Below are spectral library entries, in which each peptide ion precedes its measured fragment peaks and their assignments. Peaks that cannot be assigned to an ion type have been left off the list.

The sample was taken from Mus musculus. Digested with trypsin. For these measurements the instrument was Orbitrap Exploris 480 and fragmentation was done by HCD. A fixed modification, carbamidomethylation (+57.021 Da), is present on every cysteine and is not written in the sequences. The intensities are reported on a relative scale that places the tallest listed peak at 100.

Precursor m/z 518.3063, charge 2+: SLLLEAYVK
129.102 (29.20)(y1-H2O)  130.086 (9.74)(y1-NH3)  136.075 (17.22)(Imm-Y)  147.113 (21.40)(y1)  173.128 (100.00)(a2)
199.180 (11.85)(internal LL-CO)  201.089 (4.11)(internal EA)  201.123 (41.02)(b2)  215.139 (6.77)(internal LE-CO)  227.175 (8.01)(internal LL)
235.108 (4.04)(internal AY)  235.144 (1.91)(internal YV-CO)  243.133 (9.10)(internal LE)  246.181 (10.38)(y2)  263.139 (1.77)(internal YV)
314.170 (9.27)(internal LEA)  314.208 (6.57)(b3)  334.176 (1.67)(internal AYV)  356.218 (4.03)(internal LLE)  364.150 (8.55)(internal EAY)
409.244 (10.13)(y3)  427.254 (6.90)(internal LLEA)  477.233 (7.32)(internal LEAY)  480.281 (12.60)(y4)  591.315 (5.40)(y5-H2O)
609.323 (21.12)(y5)  722.407 (27.59)(y6)  835.491 (29.13)(y7)
Confidence: near certain, 99%

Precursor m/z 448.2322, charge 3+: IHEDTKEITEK
110.071 (100.00)(Imm-H)  129.102 (76.10)(y1-H2O)  130.086 (18.67)(y1-NH3)  147.113 (24.48)(y1)  223.156 (7.97)(a2)
251.149 (26.73)(b2)  258.144 (12.32)(y2-H2O)  276.155 (9.90)(y2)  359.192 (5.36)(y3-H2O)  364.127 (7.88)(internal HED-H2O)
377.203 (23.61)(y3)  380.192 (5.97)(b3)  382.135 (26.79)(internal HED)  410.538 (8.32)(y10(3+))  424.739 (12.46)(y7(2+))
427.209 (3.29)(b7(2+))  472.277 (4.34)(y4-H2O)  483.182 (5.47)(internal HEDT)  490.290 (15.00)(y4)  495.219 (15.49)(b4)
537.768 (6.46)(y9-H2O(2+))  601.320 (9.89)(y5-H2O)  615.304 (13.74)(y10(2+))  619.328 (30.48)(y5)  747.418 (3.61)(y6)
963.507 (3.43)(y8)
Confidence: near certain, 99%

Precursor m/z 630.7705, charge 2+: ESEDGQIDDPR
112.087 (5.12)(Imm-R-NH3)  158.092 (3.51)(y1-NH3)  175.119 (32.33)(y1)  189.087 (7.45)(a2)  199.071 (12.24)(b2-H2O)
217.081 (5.29)(b2)  255.144 (11.51)(y2-NH3)  272.171 (100.00)(y2)  301.113 (3.79)(internal DGQ)  328.115 (5.59)(b3-H2O)
500.161 (3.72)(b5-H2O)  502.219 (4.74)(y4)  615.308 (8.89)(y5)  743.364 (3.55)(y6)  800.385 (8.41)(y7)
915.415 (7.18)(y8)  1044.461 (3.47)(y9)
Confidence: near certain, 99%

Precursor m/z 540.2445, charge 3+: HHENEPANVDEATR
110.071 (43.53)(Imm-H)  141.102 (10.58)(internal PA-CO)  158.092 (5.69)(y1-NH3)  169.097 (11.31)(internal PA)  175.119 (23.52)(y1)
186.123 (12.39)(internal NV-CO)  201.087 (3.24)(internal EA)  214.119 (3.72)(internal NV)  217.082 (3.67)(internal DE-CO)  227.102 (13.07)(internal EP)
245.078 (3.48)(internal DE)  251.097 (3.50)(b4-NH3(2+))  259.140 (7.76)(y2-NH3)  259.608 (17.38)(b4(2+))  267.108 (5.58)(internal HE)
275.125 (41.04)(b2)  276.164 (5.21)(y2)  283.140 (14.83)(internal PAN)  315.126 (4.14)(b5-H2O(2+))  315.616 (11.82)(b5-NH3(2+))
324.129 (19.47)(b5(2+))  330.176 (3.81)(y3-NH3)  347.203 (22.13)(y3)  363.141 (3.25)(internal HEN-H2O)  363.651 (4.54)(b6-H2O(2+))
364.144 (22.86)(b6-NH3(2+))  372.656 (60.84)(b6(2+))  381.154 (5.10)(internal HEN)  386.157 (12.07)(b3-H2O)  404.168 (9.13)(b3)
408.173 (5.76)(b7(2+))  465.191 (6.01)(b8(2+))  476.245 (54.10)(y4)  486.740 (3.91)(y9(2+))  510.193 (11.97)(internal HENE)
518.210 (21.14)(b4)  591.273 (100.00)(y5)  619.258 (9.94)(a5)  629.240 (7.06)(b5-H2O)  630.224 (7.94)(b5-NH3)
647.251 (70.02)(b5)  690.342 (32.30)(y6)  787.354 (16.36)(y7-NH3)  804.383 (54.35)(y7)  815.344 (24.65)(b7)
858.398 (12.35)(y8-NH3)  875.421 (18.30)(y8)  929.386 (14.34)(b8)  955.443 (8.14)(y9-NH3)  972.473 (8.58)(y9)
Confidence: near certain, 99%

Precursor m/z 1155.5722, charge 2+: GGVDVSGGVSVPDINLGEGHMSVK
129.102 (3.44)(y1-H2O)  147.113 (2.80)(y1)  169.097 (2.96)(internal VS-H2O)  187.107 (5.67)(internal VS)  214.118 (7.43)(b3)
215.102 (6.05)(internal VD)  272.123 (4.16)(internal GVD)  301.150 (10.24)(a4)  311.134 (2.75)(b4-H2O)  329.145 (35.47)(b4)
333.213 (5.02)(y3)  400.219 (18.59)(a5)  410.207 (2.64)(b5-H2O)  428.214 (13.34)(b5)  440.214 (2.99)(internal PDIN)
464.252 (5.65)(y4)  487.251 (9.05)(a6)  497.235 (10.08)(b6-H2O)  515.246 (12.45)(b6)  554.253 (2.59)(b7-H2O)
572.266 (4.07)(b7)  601.305 (10.10)(y5)  611.277 (8.44)(b8-H2O)  629.288 (14.05)(b8)  658.333 (16.77)(y6)
698.846 (4.41)(y13(2+))  699.342 (4.70)(y13(2+)+i)  700.362 (7.61)(a9)  710.345 (8.56)(b9-H2O)  728.355 (8.86)(b9)
787.380 (6.21)(y7)  797.378 (11.26)(b10-H2O)  815.387 (6.93)(b10)  844.396 (21.47)(y8)  896.445 (6.03)(b11-H2O)
914.457 (3.86)(b11)  957.479 (9.47)(y9)  1071.524 (14.81)(y10)  1184.607 (15.80)(y11)  1299.635 (3.80)(y12)
1378.680 (7.68)(y13-H2O)  1379.671 (9.06)(y13-NH3)  1396.690 (100.00)(y13)  1495.757 (8.45)(y14)  1582.789 (18.65)(y15)
1738.885 (2.52)(y17)  1795.912 (3.95)(y18)  1882.932 (3.78)(y19)  1883.927 (5.17)(y19+i)
Confidence: near certain, 99%